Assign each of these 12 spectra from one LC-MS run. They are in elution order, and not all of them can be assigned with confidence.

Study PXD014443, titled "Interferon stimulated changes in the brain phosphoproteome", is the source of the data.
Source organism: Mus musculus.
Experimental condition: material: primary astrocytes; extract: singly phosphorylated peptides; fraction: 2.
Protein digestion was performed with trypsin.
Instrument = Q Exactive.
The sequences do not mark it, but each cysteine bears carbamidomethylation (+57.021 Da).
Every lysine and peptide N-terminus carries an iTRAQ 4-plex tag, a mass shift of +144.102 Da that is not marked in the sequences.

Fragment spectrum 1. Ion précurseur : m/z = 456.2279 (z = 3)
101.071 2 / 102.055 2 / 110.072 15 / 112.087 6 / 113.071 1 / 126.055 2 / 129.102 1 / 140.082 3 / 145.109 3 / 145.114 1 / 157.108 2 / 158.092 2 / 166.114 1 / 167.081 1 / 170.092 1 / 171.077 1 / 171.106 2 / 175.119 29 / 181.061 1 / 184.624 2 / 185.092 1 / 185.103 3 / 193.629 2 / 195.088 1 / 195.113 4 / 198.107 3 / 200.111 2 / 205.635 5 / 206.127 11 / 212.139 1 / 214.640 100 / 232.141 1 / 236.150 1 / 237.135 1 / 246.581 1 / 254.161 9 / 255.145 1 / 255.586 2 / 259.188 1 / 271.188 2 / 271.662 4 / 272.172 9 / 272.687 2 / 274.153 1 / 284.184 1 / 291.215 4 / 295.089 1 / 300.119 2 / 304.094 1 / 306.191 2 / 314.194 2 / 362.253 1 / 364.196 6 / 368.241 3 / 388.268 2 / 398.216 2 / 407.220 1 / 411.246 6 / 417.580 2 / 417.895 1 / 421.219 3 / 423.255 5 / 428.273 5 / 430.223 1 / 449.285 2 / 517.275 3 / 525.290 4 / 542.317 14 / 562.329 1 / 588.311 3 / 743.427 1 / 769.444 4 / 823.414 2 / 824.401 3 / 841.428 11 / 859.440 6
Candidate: RTGT[Phospho]PSDPRR
Certainty: 30%
Marked peaks:
immonium R-NH3	112.087
intact tag	145.109
y1-H2O	157.108
y1-NH3	158.092
y2++	166.114
int(PS-H2O)	167.081
y1	175.119
int(PS)	185.092
y3-NH3++	206.127
y3++	214.640
int(PR)	254.161
b4-H3PO4++	271.662
int(PSD)	300.119
y2-NH3	314.194
y6++	364.196
y3-NH3	411.246
b7-H3PO4++	421.219
y3	428.273
y4-H2O	525.290
b4-H3PO4	542.317
b7-H3PO4	841.428

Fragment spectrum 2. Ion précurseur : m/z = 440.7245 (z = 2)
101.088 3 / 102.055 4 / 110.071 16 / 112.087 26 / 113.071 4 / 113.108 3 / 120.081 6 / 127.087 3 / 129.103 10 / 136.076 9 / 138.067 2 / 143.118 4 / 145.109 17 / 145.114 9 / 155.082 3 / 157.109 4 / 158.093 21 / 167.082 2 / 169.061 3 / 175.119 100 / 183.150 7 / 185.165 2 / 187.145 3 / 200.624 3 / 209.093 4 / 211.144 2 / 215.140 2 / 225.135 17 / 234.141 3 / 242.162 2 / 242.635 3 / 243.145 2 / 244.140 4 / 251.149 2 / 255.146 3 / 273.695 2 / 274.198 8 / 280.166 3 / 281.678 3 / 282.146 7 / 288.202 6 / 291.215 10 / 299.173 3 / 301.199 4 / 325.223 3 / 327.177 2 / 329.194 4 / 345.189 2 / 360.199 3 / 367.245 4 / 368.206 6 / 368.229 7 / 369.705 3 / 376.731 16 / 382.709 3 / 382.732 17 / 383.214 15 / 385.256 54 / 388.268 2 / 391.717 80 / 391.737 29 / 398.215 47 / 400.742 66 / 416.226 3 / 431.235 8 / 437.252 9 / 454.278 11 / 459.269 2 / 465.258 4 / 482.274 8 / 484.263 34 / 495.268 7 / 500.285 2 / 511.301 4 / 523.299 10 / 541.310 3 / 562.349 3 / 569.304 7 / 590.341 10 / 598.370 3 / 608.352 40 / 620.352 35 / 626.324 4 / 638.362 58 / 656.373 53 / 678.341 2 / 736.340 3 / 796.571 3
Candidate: no peptide assigned

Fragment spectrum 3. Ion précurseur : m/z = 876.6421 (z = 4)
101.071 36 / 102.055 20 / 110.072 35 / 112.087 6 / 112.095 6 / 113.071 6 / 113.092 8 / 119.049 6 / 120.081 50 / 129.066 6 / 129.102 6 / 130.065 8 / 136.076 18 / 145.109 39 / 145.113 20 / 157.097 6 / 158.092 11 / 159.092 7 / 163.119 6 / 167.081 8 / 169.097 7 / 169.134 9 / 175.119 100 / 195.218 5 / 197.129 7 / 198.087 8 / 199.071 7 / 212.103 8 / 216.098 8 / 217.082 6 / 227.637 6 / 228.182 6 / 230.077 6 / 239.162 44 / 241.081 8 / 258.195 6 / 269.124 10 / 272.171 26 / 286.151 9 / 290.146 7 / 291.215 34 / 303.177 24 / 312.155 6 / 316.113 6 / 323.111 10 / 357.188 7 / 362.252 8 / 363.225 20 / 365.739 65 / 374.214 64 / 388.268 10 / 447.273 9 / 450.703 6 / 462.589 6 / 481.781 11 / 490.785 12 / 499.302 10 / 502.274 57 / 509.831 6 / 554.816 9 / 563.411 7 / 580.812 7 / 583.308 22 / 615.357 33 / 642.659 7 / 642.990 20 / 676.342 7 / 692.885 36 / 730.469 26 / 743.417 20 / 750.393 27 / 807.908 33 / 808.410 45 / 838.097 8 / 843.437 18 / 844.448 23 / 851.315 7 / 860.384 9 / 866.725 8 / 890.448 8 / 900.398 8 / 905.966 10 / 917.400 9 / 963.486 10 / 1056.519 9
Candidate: unidentified

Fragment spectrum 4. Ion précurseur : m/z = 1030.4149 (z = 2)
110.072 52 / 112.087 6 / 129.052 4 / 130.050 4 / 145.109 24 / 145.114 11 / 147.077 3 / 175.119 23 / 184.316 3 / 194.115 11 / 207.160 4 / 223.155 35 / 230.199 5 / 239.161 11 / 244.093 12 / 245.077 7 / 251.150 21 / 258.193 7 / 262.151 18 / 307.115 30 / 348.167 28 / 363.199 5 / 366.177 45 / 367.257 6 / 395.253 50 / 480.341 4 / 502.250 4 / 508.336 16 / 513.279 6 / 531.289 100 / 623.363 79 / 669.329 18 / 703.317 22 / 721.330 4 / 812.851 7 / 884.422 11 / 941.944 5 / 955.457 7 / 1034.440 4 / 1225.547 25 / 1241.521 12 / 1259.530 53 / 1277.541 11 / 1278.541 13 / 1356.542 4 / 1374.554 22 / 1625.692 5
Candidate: none found

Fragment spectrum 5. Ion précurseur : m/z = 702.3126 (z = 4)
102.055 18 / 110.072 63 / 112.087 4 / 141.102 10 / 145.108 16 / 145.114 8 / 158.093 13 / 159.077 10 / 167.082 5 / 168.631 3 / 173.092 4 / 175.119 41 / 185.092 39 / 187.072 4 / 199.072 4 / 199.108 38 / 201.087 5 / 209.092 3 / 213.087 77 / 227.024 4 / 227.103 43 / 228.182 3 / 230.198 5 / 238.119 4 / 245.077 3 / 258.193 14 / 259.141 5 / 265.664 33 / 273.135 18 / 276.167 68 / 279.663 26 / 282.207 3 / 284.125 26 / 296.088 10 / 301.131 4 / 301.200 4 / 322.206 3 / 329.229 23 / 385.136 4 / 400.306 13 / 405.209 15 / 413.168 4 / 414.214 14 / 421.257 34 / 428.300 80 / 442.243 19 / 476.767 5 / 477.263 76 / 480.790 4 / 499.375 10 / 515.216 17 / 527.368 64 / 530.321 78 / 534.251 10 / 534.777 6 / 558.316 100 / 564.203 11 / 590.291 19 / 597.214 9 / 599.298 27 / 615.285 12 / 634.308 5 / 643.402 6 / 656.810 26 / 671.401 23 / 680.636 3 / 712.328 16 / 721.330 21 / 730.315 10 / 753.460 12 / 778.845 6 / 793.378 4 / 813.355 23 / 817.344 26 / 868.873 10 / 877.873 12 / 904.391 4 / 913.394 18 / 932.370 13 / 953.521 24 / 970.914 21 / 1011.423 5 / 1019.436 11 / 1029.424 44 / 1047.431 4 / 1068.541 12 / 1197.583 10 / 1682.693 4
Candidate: unknown

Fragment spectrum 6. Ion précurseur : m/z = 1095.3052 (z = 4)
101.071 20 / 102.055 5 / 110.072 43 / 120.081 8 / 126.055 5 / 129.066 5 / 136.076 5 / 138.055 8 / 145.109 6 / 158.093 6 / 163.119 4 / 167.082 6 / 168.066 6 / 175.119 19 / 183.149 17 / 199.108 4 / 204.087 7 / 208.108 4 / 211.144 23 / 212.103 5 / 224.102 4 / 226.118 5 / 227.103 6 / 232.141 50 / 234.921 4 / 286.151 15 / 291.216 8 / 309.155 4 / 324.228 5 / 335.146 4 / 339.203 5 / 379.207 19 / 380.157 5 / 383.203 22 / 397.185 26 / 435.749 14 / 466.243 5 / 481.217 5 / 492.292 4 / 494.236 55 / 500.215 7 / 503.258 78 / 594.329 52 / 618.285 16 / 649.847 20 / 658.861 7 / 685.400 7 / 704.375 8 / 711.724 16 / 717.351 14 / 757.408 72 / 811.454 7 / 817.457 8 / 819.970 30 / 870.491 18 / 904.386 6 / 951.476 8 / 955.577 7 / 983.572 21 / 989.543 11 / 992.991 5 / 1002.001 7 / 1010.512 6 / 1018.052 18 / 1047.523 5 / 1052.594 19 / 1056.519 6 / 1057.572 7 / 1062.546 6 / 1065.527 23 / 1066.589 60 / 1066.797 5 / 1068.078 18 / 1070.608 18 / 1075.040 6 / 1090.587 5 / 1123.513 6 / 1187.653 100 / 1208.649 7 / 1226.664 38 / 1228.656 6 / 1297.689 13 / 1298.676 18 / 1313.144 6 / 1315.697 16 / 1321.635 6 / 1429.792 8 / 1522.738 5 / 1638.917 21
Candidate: unidentified

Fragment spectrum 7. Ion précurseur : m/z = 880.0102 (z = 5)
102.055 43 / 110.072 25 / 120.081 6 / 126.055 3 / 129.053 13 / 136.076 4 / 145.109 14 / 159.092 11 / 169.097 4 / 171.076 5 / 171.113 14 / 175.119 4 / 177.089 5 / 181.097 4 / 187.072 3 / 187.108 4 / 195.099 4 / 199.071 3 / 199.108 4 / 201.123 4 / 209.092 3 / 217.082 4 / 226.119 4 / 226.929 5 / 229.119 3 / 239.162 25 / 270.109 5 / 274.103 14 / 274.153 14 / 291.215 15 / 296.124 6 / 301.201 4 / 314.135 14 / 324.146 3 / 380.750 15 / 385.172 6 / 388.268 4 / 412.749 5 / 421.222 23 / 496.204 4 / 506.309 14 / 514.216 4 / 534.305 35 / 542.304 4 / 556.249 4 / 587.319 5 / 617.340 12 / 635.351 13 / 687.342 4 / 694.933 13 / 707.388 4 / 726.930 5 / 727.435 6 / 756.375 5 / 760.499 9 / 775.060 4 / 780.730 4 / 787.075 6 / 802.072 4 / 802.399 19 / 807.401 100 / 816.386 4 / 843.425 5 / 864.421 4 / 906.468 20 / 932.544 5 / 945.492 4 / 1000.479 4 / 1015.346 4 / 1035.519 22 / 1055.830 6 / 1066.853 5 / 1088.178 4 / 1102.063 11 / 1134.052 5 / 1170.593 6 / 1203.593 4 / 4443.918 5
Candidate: unidentified

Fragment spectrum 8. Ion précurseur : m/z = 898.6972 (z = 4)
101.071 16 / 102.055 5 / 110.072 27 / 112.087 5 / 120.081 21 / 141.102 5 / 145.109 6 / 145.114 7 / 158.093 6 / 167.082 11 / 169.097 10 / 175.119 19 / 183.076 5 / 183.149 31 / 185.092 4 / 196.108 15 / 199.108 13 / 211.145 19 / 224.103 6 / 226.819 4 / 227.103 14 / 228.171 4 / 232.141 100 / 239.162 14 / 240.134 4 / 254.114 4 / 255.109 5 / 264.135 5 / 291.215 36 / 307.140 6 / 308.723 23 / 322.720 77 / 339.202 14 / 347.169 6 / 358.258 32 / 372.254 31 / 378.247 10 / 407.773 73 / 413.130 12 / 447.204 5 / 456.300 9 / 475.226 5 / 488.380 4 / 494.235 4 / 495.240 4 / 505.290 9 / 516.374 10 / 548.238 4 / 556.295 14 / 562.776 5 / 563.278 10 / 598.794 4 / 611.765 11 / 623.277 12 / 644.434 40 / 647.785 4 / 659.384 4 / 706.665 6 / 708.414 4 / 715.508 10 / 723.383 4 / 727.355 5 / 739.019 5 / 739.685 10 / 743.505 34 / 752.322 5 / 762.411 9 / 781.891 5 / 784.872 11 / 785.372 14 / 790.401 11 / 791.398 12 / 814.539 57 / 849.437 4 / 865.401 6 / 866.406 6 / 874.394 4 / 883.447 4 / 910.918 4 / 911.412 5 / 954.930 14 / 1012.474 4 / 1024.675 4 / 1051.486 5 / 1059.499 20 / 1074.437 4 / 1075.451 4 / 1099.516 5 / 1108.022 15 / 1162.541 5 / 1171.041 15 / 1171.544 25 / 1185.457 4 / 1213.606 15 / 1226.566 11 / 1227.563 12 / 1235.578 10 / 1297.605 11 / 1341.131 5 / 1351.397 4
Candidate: KVQVAPLQGS[Phospho]PPLSHDDRGFEVIEEFDGR via the M+1 peak
Certainty: 90%
Marked peaks:
immonium Q	101.071
immonium E	102.055
immonium H	110.072
immonium R-NH3	112.087
immonium F	120.081
int(AP-CO)	141.102
intact tag	145.109
y1-NH3	158.093
int(AP)	169.097
y1	175.119
int(PL-CO)	183.149
int(PL)	211.145
y2	232.141
b3++	322.720
int(PLQ)	339.202
y3	347.169
b4++	372.254
b5++	407.773
b6++	456.300
a2	488.380
y4	494.235
b2	516.374
y5	623.277
b3	644.434
y18+++	706.665
a4	715.508
y12++	727.355
y19+++	739.019
b4	743.505
y6	752.322
y13++	784.872
y13++ M+1	785.372
b5	814.539
y7	865.401
y7 M+1	866.406
y15++	910.918
y15++ M+1	911.412
b7	1024.675
y18++	1059.499
y19-NH3++	1099.516
y19++	1108.022
y21-H3PO4++	1171.041
y21-H3PO4++ M+1	1171.544
y11	1297.605

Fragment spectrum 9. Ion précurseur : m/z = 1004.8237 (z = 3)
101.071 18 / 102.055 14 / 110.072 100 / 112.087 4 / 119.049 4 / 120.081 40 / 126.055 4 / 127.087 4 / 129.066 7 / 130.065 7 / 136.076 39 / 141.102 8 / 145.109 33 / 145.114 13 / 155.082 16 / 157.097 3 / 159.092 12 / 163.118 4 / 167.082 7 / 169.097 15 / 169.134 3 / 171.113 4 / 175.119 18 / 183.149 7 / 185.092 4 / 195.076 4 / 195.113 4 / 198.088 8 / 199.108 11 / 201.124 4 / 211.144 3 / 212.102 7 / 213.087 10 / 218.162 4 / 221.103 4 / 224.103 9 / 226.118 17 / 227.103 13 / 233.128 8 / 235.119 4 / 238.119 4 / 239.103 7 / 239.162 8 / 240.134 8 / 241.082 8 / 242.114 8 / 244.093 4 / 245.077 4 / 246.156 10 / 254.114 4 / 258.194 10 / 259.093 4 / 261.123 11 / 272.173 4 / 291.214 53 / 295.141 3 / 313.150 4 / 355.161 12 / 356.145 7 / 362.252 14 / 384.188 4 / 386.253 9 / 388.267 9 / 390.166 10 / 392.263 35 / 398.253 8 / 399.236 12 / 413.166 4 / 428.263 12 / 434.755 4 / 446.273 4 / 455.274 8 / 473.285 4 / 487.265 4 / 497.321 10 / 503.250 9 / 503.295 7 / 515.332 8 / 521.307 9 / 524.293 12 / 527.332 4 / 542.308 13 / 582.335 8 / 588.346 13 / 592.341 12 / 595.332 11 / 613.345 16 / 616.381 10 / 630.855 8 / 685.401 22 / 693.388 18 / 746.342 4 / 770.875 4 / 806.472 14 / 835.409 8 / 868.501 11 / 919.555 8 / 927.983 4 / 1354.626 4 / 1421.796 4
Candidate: DAQWVGFITRSVLENT[Phospho]TSYEEAK
Certainty: 25%
Competing matches: RGRLANLAATICS[Phospho]WEDDVSHSSAK (10%)
More than one sequence is compatible with the scan.
Marked peaks for the first candidate:
immonium Q	101.071
immonium E	102.055
immonium R-NH3	112.087
immonium F	120.081
immonium Y	136.076
intact tag	145.109
immonium W	159.092
y1	291.214
y2	362.252
y3-H2O	473.285

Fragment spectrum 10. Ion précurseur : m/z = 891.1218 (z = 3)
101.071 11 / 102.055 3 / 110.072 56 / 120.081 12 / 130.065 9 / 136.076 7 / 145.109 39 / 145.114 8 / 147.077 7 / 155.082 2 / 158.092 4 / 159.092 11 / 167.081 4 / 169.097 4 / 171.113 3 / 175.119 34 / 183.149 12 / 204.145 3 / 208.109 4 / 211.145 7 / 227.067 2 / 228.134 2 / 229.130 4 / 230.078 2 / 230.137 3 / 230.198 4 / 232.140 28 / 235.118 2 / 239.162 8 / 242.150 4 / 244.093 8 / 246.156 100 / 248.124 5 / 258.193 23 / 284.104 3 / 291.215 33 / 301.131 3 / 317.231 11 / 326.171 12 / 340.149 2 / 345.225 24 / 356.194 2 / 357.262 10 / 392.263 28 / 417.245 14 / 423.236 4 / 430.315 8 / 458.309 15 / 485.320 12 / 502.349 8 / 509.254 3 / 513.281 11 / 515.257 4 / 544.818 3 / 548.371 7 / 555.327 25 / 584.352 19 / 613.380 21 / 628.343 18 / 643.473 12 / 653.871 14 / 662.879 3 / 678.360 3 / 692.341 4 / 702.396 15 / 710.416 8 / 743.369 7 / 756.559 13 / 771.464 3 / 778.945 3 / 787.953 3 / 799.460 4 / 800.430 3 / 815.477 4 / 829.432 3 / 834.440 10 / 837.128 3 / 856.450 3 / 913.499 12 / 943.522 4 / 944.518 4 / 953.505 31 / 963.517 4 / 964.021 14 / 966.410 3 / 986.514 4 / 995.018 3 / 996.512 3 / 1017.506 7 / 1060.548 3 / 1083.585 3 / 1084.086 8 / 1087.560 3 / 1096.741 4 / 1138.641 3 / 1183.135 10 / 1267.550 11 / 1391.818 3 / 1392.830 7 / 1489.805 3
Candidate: LVQQWNLQDNDDDQLFYTK
Certainty: 90%
Marked peaks:
immonium Q	101.071
immonium F	120.081
immonium Y	136.076
intact tag	145.109
immonium W	159.092
a1	230.198
b1	258.193
y1	291.215
int(VQQ)	356.194
b2	357.262
y2	392.263
b3	485.320
y3	555.327
b4	613.380
y4	702.396
a5	771.464
b5	799.460
y5	815.477
b6	913.499

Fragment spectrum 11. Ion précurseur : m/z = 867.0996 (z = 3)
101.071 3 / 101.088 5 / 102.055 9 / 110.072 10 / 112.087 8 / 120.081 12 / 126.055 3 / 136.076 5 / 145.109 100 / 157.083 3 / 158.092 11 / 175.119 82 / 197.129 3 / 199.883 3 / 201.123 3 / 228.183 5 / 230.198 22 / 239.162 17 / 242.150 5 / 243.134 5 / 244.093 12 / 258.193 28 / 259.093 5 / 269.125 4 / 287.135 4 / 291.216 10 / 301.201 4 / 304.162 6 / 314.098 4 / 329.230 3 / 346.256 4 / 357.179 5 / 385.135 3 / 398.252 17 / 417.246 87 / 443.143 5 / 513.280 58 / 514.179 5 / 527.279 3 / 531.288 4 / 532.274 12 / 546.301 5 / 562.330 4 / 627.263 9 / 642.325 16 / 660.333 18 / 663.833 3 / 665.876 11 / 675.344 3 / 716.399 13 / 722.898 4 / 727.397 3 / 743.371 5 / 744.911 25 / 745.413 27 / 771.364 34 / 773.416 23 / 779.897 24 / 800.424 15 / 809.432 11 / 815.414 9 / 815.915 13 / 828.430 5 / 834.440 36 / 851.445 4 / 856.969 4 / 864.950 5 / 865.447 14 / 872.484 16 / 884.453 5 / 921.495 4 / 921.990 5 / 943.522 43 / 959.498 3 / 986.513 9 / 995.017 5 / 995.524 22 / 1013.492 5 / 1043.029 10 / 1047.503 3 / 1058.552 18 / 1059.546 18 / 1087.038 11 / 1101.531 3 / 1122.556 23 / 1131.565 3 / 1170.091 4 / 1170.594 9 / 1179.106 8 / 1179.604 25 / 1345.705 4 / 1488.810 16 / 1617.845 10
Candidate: unknown

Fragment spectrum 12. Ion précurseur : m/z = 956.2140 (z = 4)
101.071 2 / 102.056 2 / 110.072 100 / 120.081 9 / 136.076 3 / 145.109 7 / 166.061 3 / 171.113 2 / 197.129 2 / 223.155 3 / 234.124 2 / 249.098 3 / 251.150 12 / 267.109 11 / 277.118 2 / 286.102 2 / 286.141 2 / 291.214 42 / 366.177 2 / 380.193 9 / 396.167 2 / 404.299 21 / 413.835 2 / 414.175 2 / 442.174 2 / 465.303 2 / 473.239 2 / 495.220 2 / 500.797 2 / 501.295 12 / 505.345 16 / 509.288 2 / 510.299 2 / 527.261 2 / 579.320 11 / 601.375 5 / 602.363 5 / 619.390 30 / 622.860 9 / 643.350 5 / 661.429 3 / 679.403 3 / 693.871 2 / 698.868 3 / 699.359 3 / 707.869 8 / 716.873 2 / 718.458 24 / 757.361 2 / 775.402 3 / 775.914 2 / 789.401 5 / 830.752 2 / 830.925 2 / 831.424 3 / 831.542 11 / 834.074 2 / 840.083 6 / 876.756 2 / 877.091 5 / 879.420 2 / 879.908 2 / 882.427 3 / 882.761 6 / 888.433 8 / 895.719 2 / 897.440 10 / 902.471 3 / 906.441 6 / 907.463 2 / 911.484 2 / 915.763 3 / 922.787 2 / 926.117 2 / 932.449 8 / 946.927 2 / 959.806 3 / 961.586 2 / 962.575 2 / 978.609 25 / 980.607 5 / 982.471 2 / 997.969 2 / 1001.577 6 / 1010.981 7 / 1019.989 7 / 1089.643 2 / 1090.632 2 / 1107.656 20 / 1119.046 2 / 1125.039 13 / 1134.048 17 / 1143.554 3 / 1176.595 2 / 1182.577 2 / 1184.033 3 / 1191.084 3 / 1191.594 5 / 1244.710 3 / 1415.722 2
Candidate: no confident match